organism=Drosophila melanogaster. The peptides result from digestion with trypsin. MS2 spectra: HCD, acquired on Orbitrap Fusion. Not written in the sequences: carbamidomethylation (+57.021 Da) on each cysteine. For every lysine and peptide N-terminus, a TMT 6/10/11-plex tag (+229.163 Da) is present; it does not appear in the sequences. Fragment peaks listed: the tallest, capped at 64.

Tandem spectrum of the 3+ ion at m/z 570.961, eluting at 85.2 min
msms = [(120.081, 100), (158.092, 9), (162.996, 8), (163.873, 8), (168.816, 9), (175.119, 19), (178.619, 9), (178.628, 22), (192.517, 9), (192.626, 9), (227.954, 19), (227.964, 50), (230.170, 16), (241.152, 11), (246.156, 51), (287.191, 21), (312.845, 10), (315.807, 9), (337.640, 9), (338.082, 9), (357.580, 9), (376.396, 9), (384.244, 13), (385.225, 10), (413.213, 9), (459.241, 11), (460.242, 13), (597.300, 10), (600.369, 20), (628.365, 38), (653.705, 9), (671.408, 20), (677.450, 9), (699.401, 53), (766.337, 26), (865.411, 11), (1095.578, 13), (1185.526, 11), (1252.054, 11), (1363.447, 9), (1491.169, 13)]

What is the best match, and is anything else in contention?
1. GPPFAFVEFEDAR, 99%

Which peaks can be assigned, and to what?
F immonium = 120.081, y1-NH3 = 158.092, y1 = 175.119, intact tag = 230.170, y2 = 246.156, b1 = 287.191, b2 = 384.244, a4 = 600.369, b4 = 628.365, a5 = 671.408, b5 = 699.401, y6 = 766.337, y7 = 865.411

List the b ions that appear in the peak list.
b1, b2, b4 and b5.